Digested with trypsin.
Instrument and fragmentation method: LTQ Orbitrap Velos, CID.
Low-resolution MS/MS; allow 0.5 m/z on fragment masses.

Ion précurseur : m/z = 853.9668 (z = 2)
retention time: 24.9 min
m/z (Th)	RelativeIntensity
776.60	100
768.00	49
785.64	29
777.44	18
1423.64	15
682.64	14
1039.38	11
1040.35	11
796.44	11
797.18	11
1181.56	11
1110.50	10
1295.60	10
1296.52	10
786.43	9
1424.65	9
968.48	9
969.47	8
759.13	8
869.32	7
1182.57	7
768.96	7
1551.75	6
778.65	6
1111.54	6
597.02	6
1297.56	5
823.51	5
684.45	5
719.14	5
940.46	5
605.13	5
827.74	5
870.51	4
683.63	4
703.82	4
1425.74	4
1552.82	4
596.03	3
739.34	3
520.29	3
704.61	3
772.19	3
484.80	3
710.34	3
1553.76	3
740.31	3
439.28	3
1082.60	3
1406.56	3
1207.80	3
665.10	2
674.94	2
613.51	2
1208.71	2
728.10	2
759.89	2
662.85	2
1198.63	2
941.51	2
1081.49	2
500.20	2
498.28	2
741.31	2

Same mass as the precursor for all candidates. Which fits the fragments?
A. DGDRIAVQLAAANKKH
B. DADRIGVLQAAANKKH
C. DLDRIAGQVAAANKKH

DLDRIAGQVAAANKKH, listed as C. The b and y ions that match come to 15 for A, 14 for B and 21 for C.

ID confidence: very strong
Fragment ions: 739.34 = y7; 682.64 = y13++; 796.44 = y15++ +LD; 500.20 = b4; 741.31 = b7 +IAG; 869.32 = b8 +Q; 968.48 = b9 +V; 1039.38 = b10 +A; 1110.50 = b11 +A; 1181.56 = b12 +A; 1295.60 = b13 +N; 1423.64 = b14 +K; 1551.75 = b15 +K; 776.60 = b15++; 1406.56 = b14-NH3; 940.46 = a9; 1082.60 = a11; 870.51 = b8 M+1; 1111.54 = b11 M+1; 1182.57 = b12 M+1; 1296.52 = b13 M+1; 1424.65 = b14 M+1; 1552.82 = b15 M+1